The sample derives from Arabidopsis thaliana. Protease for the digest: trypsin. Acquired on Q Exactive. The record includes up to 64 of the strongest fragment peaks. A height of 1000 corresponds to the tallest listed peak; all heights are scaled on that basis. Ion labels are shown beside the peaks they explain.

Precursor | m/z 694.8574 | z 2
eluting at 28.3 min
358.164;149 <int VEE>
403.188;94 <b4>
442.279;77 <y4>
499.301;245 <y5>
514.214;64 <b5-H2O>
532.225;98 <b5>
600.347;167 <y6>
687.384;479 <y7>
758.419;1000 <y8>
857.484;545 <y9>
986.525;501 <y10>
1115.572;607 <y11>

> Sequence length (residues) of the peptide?
The peptide has 14 residues.

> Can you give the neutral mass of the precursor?
1387.700 Da, from (m/z − 1.00728) × 2.

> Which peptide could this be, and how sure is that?
#1 SSVEEVASTGPGIR | confident